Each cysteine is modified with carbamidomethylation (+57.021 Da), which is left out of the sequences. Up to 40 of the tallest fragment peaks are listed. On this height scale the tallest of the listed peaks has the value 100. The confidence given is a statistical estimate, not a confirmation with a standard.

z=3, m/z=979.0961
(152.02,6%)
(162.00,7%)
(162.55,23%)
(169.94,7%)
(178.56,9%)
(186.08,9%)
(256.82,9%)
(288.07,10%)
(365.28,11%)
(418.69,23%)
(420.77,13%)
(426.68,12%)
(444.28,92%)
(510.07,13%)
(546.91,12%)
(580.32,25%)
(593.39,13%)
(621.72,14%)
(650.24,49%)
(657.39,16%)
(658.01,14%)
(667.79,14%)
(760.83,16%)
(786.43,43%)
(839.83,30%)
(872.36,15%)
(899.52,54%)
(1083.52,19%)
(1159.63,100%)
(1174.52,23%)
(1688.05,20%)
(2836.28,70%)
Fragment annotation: y4 444.28, y6 +NV 657.39, y7 +E 786.43, y8 +I 899.52, y10 +PY 1159.63, y10 2+ 580.32, b12 2+ 667.79, b15-H3PO4 2+ 839.83
Potential peptides:
1. KKQGSIDSDMEDS(+79.97)DCPYIENVPSIK (prob. 65%)
2. KKQGS(+79.97)IDSDMEDSDCPYIENVPSIK (prob. 10%)
3. KKQGSIDS(+79.97)DMEDSDCPYIENVPSIK (prob. 10%)
These differ only in where the modification sits.

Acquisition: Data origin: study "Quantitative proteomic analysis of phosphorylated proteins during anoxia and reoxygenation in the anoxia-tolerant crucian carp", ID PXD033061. Organism of origin: Carassius carassius. The sample: material: brain; extract: phosphopeptides (TiO2 enrichment). Peptides were generated by digestion with trypsin. Measurements were performed with Q Exactive as the instrument.